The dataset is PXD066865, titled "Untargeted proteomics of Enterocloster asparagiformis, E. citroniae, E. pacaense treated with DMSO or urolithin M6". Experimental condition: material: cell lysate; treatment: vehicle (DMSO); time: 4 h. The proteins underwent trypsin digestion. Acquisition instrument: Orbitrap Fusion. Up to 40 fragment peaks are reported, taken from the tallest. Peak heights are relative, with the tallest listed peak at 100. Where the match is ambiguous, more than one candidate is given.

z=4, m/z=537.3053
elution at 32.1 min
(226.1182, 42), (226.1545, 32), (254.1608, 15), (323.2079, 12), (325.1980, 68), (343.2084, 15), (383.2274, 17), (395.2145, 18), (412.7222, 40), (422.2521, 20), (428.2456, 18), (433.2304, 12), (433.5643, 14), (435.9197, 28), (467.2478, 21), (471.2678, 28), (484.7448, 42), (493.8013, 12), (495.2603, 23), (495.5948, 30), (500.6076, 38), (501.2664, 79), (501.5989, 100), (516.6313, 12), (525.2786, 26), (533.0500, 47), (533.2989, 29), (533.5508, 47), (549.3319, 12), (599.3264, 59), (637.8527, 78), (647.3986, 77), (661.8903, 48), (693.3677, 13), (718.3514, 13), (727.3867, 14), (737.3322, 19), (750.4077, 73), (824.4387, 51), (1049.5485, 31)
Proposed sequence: RPAPPKPQPKPQPQQQAPR - very high
Formula: C95H156N32O25
Calculated monoisotopic mass: 2145.1919 Da
Precursor mass error: +0.1 ppm
Bond coverage: 11 of 18
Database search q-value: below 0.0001
From protein: Translation initiation factor IF-2 (infB, A0ABV2G4P3)
Protein positions: 129-147
Protein's organism: Enterocloster citroniae
Neutral mass: 2145.192 Da
Explained peaks: 226.1182 = int. PQ, 226.1545 = int. PK, 254.1608 = b2, 323.2079 = int. PPK, 325.1980 = b3, 343.2084 = y3, 412.7222 = y7^2, 422.2521 = b4, 428.2456 = b8-17^2, 471.2678 = y4, 500.6076 = y13^3, 516.6313 = b14^3, 525.2786 = y9^2, 533.0500 = prec-17^4, 533.2989 = prec-17^4 isotope, 533.5508 = prec-17^4 2nd isotope, 549.3319 = b10^2, 599.3264 = y5, 637.8527 = y11^2, 647.3986 = b6, 661.8903 = b12^2, 693.3677 = y12-17^2, 727.3867 = y6, 750.4077 = y13^2, 824.4387 = y7, 1049.5485 = y9